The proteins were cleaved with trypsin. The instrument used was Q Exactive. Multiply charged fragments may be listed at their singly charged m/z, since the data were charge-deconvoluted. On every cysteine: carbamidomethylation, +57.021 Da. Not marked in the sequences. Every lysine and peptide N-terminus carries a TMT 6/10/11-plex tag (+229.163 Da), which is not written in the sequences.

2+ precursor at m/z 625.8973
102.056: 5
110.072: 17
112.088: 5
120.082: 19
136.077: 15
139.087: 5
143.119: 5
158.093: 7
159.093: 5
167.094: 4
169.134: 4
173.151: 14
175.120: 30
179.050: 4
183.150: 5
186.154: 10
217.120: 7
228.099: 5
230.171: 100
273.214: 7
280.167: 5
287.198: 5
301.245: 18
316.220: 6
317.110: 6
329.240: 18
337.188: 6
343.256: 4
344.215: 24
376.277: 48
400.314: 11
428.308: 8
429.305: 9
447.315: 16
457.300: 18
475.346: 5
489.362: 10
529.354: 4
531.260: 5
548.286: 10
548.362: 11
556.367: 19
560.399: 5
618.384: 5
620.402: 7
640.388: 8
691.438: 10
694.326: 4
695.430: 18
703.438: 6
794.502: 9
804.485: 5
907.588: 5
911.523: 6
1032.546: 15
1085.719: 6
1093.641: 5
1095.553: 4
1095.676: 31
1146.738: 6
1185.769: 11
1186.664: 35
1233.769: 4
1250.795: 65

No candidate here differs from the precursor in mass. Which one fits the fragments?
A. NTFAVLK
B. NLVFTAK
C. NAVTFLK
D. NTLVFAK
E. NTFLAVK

The answer is B.

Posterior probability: 99%
Identified fragments: imm(F) = 120.082; cleaved tag = 230.171; a1 = 316.220; b1 = 344.215; y1 = 376.277; a2 = 429.305; y2 = 447.315; b2 = 457.300; y3 = 548.362; b3 = 556.367; y4 = 695.430; b4 = 703.438; y5 = 794.502; b5 = 804.485; y6 = 907.588; parent = 1250.795